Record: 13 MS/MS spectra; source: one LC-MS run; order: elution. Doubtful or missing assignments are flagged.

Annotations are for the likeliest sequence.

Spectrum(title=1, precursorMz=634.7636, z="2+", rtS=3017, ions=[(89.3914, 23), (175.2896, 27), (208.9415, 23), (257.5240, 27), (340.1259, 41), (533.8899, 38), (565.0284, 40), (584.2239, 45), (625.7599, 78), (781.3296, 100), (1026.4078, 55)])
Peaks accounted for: 781.3296 -> y6, 625.7599 -> prec-18^2, 1026.4078 -> y8, 340.1259 -> b3-17
Putative peptide: QNNMTMDQMR [60%]

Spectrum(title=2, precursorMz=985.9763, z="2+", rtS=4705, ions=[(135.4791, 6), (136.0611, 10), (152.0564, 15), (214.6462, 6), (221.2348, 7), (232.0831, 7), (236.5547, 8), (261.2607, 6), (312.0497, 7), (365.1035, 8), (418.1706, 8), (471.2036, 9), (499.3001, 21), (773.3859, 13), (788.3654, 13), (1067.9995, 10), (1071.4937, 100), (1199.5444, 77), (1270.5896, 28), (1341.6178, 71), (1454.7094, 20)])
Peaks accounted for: 1071.4937 -> y9, 1199.5444 -> y11, 1341.6178 -> y13, 1270.5896 -> y12, 499.3001 -> y4, 1454.7094 -> y14, 788.3654 -> y6
Putative peptide: VSQAMIAAGAPADC(+57.02)EPQVR [90%]
Chemical formula: C81H135N25O28S2 | Backbone bonds with an ion: 7 of 18 | Stretches of unproven order: V1-M5, G9-A10, P11-D13, C14-E15, P16-R19

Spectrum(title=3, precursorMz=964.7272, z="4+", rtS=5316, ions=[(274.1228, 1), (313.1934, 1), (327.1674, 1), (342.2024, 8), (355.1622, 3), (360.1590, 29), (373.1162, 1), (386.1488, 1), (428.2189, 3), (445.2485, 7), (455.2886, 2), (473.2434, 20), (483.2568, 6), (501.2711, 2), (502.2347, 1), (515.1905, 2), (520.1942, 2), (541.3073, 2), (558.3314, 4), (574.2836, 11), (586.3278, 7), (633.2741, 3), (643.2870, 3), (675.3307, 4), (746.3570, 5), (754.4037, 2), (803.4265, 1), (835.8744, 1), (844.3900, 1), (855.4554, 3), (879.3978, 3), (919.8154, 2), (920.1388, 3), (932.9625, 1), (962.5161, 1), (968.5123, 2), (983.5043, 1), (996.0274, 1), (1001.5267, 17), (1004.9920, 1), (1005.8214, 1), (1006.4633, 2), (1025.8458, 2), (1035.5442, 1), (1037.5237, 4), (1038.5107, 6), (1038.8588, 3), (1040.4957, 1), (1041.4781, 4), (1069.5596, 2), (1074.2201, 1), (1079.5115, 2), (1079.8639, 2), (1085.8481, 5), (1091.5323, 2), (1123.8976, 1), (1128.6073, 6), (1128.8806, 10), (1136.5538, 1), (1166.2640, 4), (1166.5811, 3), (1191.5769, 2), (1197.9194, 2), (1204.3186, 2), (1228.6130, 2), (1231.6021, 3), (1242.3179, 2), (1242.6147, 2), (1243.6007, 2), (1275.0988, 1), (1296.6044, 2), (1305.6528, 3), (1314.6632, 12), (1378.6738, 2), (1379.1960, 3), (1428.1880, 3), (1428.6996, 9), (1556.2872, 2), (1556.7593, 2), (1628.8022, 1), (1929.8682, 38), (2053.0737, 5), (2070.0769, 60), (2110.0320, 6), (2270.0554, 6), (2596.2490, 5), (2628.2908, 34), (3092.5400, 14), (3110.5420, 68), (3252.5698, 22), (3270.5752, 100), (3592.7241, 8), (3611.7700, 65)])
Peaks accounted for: 3270.5752 -> y31, 3110.5420 -> y30, 3611.7700 -> y34, 2070.0769 -> y21, 2628.2908 -> y26, 360.1590 -> b3, 3252.5698 -> y31-18, 473.2434 -> b4, 1001.5267 -> y10, 3092.5400 -> y30-18, 1314.6632 -> y26^2, 574.2836 -> y6, 1428.6996 -> b26^2 13C, 342.2024 -> int. LDL, 445.2485 -> a4, 586.3278 -> b5, 483.2568 -> int. PQEK, 1128.6073 -> y23^2, 2596.2490 -> b23, 746.3570 -> b6, 2053.0737 -> y21-17, 1037.5237 -> y30^3, 558.3314 -> a5, 675.3307 -> y7, 1166.2640 -> y33^3, 1428.1880 -> b26^2, 355.1622 -> int. PQE, 1305.6528 -> y26-18^2, 515.1905 -> int. C(+57.02)PQE, 455.2886 -> int. LDLI, 501.2711 -> y10^2, 1228.6130 -> b10, 274.1228 -> int. IC(+57.02), 386.1488 -> int. C(+57.02)PQ, 502.2347 -> int. DLIC(+57.02), 327.1674 -> int. PSAA, 1035.5442 -> y21^2, 373.1162 -> int. PC(+57.02)D, 803.4265 -> y8
Putative peptide: MLDLIC(+57.02)PQEKPC(+57.02)DSVPSTRPASLSATPTKTPSAATQ [90%]
Chemical formula: C162H271N45O57S3 | Backbone bonds with an ion: 13 of 35 | Stretches of unproven order: M1-L2, P7-K10, P11-D13, S14-V15, P16-L23, S24-T26, P27-T28, P31-Q36

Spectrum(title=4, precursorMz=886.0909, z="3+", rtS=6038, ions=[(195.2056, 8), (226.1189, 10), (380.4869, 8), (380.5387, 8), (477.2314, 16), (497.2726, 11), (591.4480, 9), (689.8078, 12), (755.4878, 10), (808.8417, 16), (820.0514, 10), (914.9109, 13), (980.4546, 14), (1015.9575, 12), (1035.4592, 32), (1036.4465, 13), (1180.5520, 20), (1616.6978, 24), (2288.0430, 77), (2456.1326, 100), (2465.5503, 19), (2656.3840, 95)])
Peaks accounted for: 2456.1326 -> y24, 2288.0430 -> y22, 1035.4592 -> y9, 477.2314 -> y4, 808.8417 -> y15^2, 914.9109 -> y17^2, 1015.9575 -> y19^2, 497.2726 -> int. PAGSLA, 226.1189 -> int. PAG
Putative peptide: SLPAGSLAMIVGGHSQDPVC(+57.02)MASENK [90%]
Chemical formula: C110H182N32O38S3 | Backbone bonds with an ion: 7 of 25 | Stretches of unproven order: S1-L2, P3-A4, G5-L7, A8-M9, I10-V11, G12-D17, P18-A22, S23-K26

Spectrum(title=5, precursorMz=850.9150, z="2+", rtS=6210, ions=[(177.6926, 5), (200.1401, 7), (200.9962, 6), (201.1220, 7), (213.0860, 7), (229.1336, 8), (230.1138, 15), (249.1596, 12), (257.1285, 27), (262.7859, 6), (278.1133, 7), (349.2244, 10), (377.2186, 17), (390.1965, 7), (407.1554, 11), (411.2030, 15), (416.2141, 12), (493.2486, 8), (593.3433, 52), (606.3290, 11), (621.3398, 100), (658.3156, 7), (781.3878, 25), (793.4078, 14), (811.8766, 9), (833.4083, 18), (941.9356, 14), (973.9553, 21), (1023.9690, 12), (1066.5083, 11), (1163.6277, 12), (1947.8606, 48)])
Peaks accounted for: 793.4078 -> y7, 1163.6277 -> y11, 416.2141 -> y4, 407.1554 -> b3
Putative peptide: YQDMGVTIYLTPDGK [90%]
Chemical formula: C76H117N17O25S | Backbone bonds with an ion: 4 of 14 | Stretches of unproven order: Y1-D3, G5-I8, Y9-T11, P12-K15

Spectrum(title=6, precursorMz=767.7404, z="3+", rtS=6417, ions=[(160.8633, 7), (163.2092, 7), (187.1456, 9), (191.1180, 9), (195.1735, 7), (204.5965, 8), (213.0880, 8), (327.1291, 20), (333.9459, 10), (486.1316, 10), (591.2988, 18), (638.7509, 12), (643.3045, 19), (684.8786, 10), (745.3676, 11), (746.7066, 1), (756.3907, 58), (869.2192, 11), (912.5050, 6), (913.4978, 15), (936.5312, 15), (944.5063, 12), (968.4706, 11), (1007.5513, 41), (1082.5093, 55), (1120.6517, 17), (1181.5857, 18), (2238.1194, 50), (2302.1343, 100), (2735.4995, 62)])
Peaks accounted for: 756.3907 -> b6, 1082.5093 -> b9, 1007.5513 -> y9, 327.1291 -> int. PDN, 643.3045 -> b5, 1181.5857 -> b10, 591.2988 -> b10^2, 1120.6517 -> y10, 936.5312 -> y8, 968.4706 -> b8
Putative peptide: RDLEEIPDNVIADLDIHPVK [90%]
Chemical formula: C101H165N27O34 | Backbone bonds with an ion: 7 of 19 | Stretches of unproven order: R1-E5, P7-D8, D13-K20

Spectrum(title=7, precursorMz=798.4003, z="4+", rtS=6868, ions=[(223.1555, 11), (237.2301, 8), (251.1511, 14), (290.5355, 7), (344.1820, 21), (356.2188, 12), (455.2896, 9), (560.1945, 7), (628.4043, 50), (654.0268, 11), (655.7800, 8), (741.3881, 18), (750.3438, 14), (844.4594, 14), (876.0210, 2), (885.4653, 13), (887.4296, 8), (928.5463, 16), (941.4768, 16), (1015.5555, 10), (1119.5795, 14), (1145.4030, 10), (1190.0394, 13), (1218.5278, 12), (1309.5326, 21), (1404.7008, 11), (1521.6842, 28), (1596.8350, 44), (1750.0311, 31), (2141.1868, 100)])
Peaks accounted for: 628.4043 -> y6, 1521.6842 -> b13, 1309.5326 -> b11, 928.5463 -> y9, 750.3438 -> b6, 887.4296 -> b23^3
Putative peptide: DDSRYLPESMDIVHYVDNLDGKPLLTGK [60%]

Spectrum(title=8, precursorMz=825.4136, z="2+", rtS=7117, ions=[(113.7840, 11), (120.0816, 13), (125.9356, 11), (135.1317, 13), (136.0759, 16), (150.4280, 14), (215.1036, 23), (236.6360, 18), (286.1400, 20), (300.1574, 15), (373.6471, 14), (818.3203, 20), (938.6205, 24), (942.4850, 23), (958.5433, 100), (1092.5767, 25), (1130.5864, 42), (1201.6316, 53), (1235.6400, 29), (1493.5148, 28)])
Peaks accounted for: 958.5433 -> y8, 1201.6316 -> y11, 1130.5864 -> y10, 215.1036 -> b2, 286.1400 -> b3, 136.0759 -> Y immonium
Putative peptide: VDAYAGDPILSLMER [90%]
Chemical formula: C72H116N18O24S | Backbone bonds with an ion: 5 of 14 | Stretches of unproven order: V1-D2, G6-D7, P8-R15

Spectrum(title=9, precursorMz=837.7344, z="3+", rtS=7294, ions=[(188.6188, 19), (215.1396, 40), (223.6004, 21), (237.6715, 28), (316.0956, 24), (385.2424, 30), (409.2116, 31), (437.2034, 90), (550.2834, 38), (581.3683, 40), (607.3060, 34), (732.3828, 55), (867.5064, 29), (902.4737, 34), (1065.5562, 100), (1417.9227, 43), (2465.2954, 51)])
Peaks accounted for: 1065.5562 -> y10, 732.3828 -> y7, 902.4737 -> y9
Putative peptide: TMEEALEIANDTQYGLGAGVWSR [60%]

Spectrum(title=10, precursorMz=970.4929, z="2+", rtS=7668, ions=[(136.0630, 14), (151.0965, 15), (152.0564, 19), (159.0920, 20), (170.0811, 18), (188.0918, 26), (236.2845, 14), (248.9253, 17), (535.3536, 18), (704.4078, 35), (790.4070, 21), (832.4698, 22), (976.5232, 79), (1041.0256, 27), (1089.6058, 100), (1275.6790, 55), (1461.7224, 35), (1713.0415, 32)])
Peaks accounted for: 1089.6058 -> y10, 976.5232 -> y9, 1275.6790 -> y11, 704.4078 -> y6, 832.4698 -> y7, 159.0920 -> W immonium
Putative peptide: YTVDWWLSGQPFLTAR [90%]
Chemical formula: C93H130N22O24 | Backbone bonds with an ion: 5 of 15 | Stretches of unproven order: Y1-W5, S8-G9, P11-R16

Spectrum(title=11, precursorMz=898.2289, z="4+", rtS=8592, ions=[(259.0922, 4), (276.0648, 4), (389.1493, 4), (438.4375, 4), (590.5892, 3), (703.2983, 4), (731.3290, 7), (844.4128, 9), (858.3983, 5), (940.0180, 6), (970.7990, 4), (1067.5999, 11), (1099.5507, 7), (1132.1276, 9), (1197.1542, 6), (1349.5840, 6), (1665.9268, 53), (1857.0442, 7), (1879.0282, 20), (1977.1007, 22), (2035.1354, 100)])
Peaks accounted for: 2035.1354 -> y20, 1665.9268 -> y16, 1879.0282 -> y18, 1067.5999 -> y21^2, 1132.1276 -> y22^2, 1099.5507 -> b11, 940.0180 -> y18^2, 858.3983 -> b8, 389.1493 -> b3, 259.0922 -> int. EE, 276.0648 -> b2
Putative peptide: C(+57.02)DLIADGIIGAVEEVGVNVPVVVRLEGNNAELGAK [90%]
Chemical formula: C155H261N43O52S | Backbone bonds with an ion: 9 of 34 | Stretches of unproven order: C1-D2, I4-I8, I9-A11, V12-E13, G16-V17, N18-V19, P20-K35

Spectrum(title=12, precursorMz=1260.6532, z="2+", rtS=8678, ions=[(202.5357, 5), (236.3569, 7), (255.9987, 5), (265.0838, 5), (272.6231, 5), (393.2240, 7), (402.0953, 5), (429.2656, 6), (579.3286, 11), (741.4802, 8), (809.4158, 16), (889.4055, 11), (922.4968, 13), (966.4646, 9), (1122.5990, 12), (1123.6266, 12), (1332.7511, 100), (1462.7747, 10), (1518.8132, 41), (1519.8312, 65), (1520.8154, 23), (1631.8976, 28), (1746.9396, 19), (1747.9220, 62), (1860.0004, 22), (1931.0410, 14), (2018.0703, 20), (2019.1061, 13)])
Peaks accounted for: 1332.7511 -> y12, 1518.8132 -> y14, 1631.8976 -> y15, 1860.0004 -> y17, 2018.0703 -> y19, 1746.9396 -> y16, 809.4158 -> y7, 1931.0410 -> y18, 922.4968 -> y8, 1122.5990 -> y10, 889.4055 -> b8, 579.3286 -> y5, 393.2240 -> y3
Putative peptide: WTSQSALDLGEPLSLITESVFAR [99%]
Chemical formula: C113H178N28O37 | Backbone bonds with an ion: 12 of 22 | Stretches of unproven order: W1-Q4, G10-E11, P12-L13, S14-L15, T17-E18, S19-V20, F21-R23

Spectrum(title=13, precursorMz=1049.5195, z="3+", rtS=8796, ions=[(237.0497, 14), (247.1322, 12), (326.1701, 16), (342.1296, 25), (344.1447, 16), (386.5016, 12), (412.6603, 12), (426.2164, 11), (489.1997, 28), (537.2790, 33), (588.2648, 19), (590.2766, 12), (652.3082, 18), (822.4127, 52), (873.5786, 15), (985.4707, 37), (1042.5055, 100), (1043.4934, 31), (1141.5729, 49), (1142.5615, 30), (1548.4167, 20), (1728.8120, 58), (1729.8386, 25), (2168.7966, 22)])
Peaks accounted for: 1042.5055 -> y9, 1728.8120 -> y15, 822.4127 -> y7, 1141.5729 -> y10, 985.4707 -> y8, 537.2790 -> y4, 1043.4934 -> prec-18^3, 489.1997 -> int. PDEF, 342.1296 -> int. PDE, 588.2648 -> int. PDEFV, 652.3082 -> y5, 326.1701 -> int. PVE, 344.1447 -> b3
Putative peptide: EVDVPVEFVGFSIPDEFVVGYGIDYAQR [90%]
Chemical formula: C147H212N32O45 | Backbone bonds with an ion: 8 of 27 | Stretches of unproven order: E1-D3, V4-I13, P14-V18, G22-I23, Y25-R28

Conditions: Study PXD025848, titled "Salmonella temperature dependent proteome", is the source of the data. In terms of species, the sample is from Salmonella enterica subsp. enterica serovar Typhimurium str. 14028S. The sample: strain: 14028s (NCTC 12023); genotype: wild type; material: whole cell lysate; treatment: growth temperature 20 °C; medium: LB medium. Peptides were produced with trypsin as the protease. Note that the instrument was Q Exactive.